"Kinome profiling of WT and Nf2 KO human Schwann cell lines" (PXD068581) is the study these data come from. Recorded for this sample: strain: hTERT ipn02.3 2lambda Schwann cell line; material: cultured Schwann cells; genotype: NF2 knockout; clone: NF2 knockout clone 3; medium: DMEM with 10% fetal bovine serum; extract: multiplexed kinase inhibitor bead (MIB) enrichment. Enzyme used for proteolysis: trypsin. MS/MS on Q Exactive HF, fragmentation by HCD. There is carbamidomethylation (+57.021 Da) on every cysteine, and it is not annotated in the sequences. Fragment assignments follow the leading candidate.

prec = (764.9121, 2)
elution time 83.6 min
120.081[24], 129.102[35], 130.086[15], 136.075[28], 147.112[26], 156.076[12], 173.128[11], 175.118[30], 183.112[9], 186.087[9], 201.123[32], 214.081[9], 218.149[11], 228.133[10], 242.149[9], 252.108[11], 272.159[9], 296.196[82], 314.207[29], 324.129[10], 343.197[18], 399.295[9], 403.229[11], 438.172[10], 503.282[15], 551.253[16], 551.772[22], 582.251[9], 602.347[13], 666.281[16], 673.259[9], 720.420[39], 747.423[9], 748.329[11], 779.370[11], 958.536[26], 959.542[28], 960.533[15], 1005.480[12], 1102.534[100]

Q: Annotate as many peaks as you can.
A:
ion	m/z
y1	147.112
y4	503.282
y5	602.347
y9	1005.480
y10	1102.534
y10(2+)	551.772
b2	201.123
b3	314.207
y1-H2O	129.102
y1-NH3	130.086
b2-H2O	183.112
b3-H2O	296.196
a2	173.128
internal-IQ	242.149

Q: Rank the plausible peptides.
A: LSLLPSDNSVIQDK, very high